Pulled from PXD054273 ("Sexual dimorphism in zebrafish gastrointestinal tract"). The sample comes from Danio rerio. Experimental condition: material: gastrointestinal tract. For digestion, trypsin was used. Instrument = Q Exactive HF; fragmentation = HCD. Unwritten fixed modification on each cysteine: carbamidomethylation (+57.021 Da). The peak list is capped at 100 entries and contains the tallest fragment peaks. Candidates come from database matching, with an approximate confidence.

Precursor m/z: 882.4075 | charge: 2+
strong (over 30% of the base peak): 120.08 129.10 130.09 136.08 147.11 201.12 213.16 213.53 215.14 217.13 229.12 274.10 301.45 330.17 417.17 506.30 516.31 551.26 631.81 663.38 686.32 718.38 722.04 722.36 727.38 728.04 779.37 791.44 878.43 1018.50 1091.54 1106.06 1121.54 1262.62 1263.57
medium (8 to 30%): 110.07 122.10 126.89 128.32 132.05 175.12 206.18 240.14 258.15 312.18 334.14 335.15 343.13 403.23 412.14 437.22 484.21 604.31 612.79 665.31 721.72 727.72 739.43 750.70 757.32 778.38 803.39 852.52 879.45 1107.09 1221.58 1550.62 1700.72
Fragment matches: 120.08 (imm F), 129.10 (y1-H2O), 130.09 (y1-NH3), 136.08 (imm Y), 147.11 (y1), 201.12 (a2), 229.12 (b2), 274.10 (internal TGD), 330.17 (b3), 484.21 (b5-H2O), 506.30 (y4), 631.81 (y11 2+), 718.38 (y6), 1018.50 (y9), 1262.62 (y11)
Top hit: DLTGDPFGNEPDPYVK - 0.90
Mods: none
Elemental formula: C79H114N18O28
Theoretical neutral mass: 1762.8050 Da
Precursor error: -2.6 ppm
Share of listed intensity explained: 33%
Cleavages seen: 7 of 15
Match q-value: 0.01
From protein: Novel protein (si:ch211-240l19.8, Q5RI57)
Species: Danio rerio
Residues whose order the peaks leave open: D1-L2, G4-D5, P6-F7, G8-E10, P11-D12, P13-V15